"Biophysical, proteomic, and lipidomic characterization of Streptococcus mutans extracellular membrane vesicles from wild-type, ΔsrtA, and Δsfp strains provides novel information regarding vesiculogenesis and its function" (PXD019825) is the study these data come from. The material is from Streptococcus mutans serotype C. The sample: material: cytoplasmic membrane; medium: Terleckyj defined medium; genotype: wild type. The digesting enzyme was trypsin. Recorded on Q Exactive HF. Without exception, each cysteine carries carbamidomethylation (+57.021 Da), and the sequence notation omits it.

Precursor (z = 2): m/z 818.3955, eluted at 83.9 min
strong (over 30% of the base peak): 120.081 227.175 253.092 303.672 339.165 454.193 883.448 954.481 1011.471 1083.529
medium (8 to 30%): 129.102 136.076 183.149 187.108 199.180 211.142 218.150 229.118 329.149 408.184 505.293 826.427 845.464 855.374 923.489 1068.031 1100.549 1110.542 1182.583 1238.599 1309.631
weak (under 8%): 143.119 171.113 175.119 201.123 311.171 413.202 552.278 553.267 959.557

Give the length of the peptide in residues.
Its length is 16 residues.

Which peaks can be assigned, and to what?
{"218.150": "y2", "505.293": "y5", "826.427": "y8", "883.448": "y9", "954.481": "y10", "1083.529": "y11", "1182.583": "y12", "339.165": "b3", "454.193": "b4", "553.267": "b5", "129.102": "y1-H2O", "201.123": "y2-NH3", "311.171": "a3", "171.113": "VA internal", "187.108": "SV internal", "229.118": "LD internal", "120.081": "F immonium"}

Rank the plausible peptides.
(pyro)-QNLDVEAGSSFTSVAK (prob. 99%)

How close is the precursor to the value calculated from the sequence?
The mass error is -1.4 ppm, as the calculated m/z is 818.3967.

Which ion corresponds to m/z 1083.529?
The peak at m/z 1083.529 is assigned to y11, which represents the last 11 residues (EAGSSFTSVAK), charge 1+.